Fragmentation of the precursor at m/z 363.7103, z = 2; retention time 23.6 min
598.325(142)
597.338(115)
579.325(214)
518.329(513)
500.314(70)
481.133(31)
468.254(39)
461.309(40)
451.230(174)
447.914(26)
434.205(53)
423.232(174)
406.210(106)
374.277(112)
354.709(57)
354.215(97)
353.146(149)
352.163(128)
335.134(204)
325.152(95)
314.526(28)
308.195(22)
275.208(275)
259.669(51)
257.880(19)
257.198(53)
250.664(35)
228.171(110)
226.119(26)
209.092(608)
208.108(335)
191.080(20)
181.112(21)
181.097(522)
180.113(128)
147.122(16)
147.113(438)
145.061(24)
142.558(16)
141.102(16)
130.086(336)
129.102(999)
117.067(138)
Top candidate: (-17.03)-QPGSVKK
Estimated probability: 0.99
Mods: cyclisation to pyroglutamate on the N-terminus | Mass error: -1.6 ppm | Explained intensity: 73%
Peak assignments:
598.325(142) ?
597.338(115) ?
579.325(214) ?
518.329(513) y5
500.314(70) y5-H2O
481.133(31) ?
468.254(39) ?
461.309(40) y4
451.230(174) ?
447.914(26) ?
434.205(53) b5-H2O
423.232(174) ?
406.210(106) ?
374.277(112) y3
354.709(57) parent-H2O++
354.215(97) ?
353.146(149) b4
352.163(128) ?
335.134(204) b4-H2O
325.152(95) a4
314.526(28) ?
308.195(22) y6++
275.208(275) y2
259.669(51) y5++
257.880(19) ?
257.198(53) y2-H2O
250.664(35) y5-H2O++
228.171(110) internal-VK
226.119(26) ?
209.092(608) b2
208.108(335) ?
191.080(20) b2-H2O
181.112(21) ?
181.097(522) a2
180.113(128) ?
147.122(16) ?
147.113(438) y1
145.061(24) internal-GS
142.558(16) ?
141.102(16) ?
130.086(336) y1-NH3
129.102(999) y1-H2O
117.067(138) internal-GS-CO

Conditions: Organism: Homo sapiens. Fragmentation = HCD.